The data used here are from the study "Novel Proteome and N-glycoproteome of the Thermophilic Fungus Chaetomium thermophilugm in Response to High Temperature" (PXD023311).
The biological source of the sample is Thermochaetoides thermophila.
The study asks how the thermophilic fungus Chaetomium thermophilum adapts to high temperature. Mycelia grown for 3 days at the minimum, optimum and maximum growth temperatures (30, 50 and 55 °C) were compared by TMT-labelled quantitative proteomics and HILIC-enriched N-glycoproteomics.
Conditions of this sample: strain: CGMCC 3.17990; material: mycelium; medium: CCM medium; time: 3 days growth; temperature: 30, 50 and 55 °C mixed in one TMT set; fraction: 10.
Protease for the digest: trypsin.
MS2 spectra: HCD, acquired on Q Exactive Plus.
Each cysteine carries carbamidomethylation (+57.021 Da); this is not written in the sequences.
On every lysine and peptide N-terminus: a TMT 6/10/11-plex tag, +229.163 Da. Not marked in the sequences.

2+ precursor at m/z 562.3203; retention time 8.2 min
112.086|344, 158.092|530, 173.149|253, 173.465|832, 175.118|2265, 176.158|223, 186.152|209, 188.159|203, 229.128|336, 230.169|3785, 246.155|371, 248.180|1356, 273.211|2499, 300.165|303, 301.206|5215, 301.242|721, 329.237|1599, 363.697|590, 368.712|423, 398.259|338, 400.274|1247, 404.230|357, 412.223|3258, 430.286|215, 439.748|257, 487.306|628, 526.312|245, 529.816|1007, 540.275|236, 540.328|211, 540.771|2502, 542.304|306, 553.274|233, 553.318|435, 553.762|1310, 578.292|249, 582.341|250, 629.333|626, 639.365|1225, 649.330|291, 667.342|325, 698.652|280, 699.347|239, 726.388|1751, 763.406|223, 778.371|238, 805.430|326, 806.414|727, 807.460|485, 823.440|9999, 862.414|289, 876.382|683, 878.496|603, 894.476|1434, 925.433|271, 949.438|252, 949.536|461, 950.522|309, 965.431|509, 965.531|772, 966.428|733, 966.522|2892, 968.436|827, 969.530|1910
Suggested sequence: APPSGPAAAR [0.90]
Modified residues: only the fixed ones; Molecular formula: C46[13C]4H83N14[15N]O14; Theoretical neutral mass: 1122.6348 Da; Error: -7.8 ppm; Share of listed intensity explained: 58%; Backbone bonds with an ion: 8 of 9; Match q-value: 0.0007; Precursor neutral mass: 1122.626 Da; Order taken from the database: P6-A7
Annotation:
immonium R-NH3	112.09
y1-NH3	158.09
y1	175.12
y2-NH3	229.13
whole tag	230.17
y2	246.16
a1	273.21
y3-NH3	300.17
b1	301.21
y8^2	363.70
b2	398.26
y9^2	412.22
y6	542.30
p-H2O^2	553.32
b4	582.34
y7	629.33
b5	639.37
y8	726.39
y9-H2O	805.43
y9-NH3	806.41
b7	807.46
y9	823.44
b8	878.50
b9	949.54